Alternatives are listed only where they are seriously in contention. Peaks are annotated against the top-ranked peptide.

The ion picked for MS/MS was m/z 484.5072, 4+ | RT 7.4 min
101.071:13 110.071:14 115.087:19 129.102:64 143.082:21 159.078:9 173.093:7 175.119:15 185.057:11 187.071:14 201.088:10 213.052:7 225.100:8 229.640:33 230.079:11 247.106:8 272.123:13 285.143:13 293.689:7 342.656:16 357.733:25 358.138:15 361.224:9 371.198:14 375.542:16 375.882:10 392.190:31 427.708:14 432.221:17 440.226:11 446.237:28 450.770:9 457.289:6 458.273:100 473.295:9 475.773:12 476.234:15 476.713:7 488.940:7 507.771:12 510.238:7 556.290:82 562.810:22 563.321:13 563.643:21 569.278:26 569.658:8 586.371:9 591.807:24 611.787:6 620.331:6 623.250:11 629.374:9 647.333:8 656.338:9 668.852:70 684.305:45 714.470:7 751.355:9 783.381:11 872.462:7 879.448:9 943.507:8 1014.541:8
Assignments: 101.071 -> immonium Q | 110.071 -> immonium H | 175.119 -> y(1) | 213.052 -> b(2)-NH3 | 229.640 -> y(4)++ | 230.079 -> b(2) | 293.689 -> y(5)++ | 357.733 -> y(6)++ | 358.138 -> b(3) | 361.224 -> y(3) | 375.542 -> y(10)+++ | 446.237 -> y(12)+++ | 450.770 -> y(8)++ | 458.273 -> y(4) | 488.940 -> y(13)+++ | 562.810 -> y(10)++ | 586.371 -> y(5) | 620.331 -> y(11)++ | 668.852 -> y(12)++ | 714.470 -> y(6)
Peptide: DNQLKPDSHADKKPVSR, probability 0.99
Mods: none
Elemental formula: C81H135N27O28
Monoisotopic mass: 1933.9970 Da
Matched intensity: 38%
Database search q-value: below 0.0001
Protein match: Uncharacterized protein (Amuc_0460, B2UNI6)
Protein positions: 152-168
Protein's organism: Akkermansia muciniphila
Stretches of unproven order: D1-N2, S8-H9, A10-D11, V15-S16

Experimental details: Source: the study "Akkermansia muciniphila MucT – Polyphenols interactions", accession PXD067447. organism=Akkermansia muciniphila ATCC BAA-835. Sample conditions: strain: MucT (ATCC BAA-835); material: cells; medium: basal medium; treatment: vehicle control; time: 12 h. The enzyme used for digestion was trypsin. Data were collected with HCD fragmentation on Orbitrap Exploris 480.